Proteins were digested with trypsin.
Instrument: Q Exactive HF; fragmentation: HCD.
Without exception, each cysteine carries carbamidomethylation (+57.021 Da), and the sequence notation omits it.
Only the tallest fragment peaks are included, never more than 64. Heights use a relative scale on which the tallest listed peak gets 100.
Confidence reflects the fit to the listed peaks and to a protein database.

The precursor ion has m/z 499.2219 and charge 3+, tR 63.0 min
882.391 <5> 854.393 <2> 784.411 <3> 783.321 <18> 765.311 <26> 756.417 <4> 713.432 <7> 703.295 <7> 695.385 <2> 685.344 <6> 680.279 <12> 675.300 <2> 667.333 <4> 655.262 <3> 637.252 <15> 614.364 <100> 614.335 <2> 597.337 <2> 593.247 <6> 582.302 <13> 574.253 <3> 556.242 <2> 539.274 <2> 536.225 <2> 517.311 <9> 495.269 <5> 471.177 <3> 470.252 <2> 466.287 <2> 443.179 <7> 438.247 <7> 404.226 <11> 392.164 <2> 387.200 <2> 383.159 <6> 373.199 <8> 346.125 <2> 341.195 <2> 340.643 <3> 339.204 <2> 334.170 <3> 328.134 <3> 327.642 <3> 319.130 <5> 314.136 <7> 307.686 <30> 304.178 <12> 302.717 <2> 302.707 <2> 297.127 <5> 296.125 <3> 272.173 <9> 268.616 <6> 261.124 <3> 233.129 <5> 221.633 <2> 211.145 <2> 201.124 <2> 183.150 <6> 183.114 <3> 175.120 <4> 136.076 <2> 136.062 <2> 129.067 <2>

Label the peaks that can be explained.
m/z 175.120: y1 +R
m/z 272.173: y2 +P
m/z 536.225: y4 +PS[Phospho]
m/z 268.616: y4^2
m/z 593.247: y5 +G
m/z 297.127: y5^2
m/z 680.279: y6 +S
m/z 340.643: y6^2
m/z 261.124: b2 +PY
m/z 574.253: b5 +PSE
m/z 703.295: b6 +E
m/z 341.195: y3-H3PO4
m/z 438.247: y4-H3PO4
m/z 495.269: y5-H3PO4
m/z 582.302: y6-H3PO4
m/z 695.385: y7-H3PO4
m/z 556.242: b5-H2O
m/z 233.129: a2
m/z 675.300: a6
m/z 296.125: PSE-H2O internal
m/z 314.136: PSE internal
m/z 346.125: SEE internal
m/z 443.179: PSEE internal
m/z 136.076: imm Y

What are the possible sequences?
PYPSEELSGPS[Phospho]PR
Probability: 0.99

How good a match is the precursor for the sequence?
Error in ppm: +3.1 (calculated m/z 499.2203).

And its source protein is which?
Apical junction component 1 homolog (AJM1, C9J069), residues 309 to 321.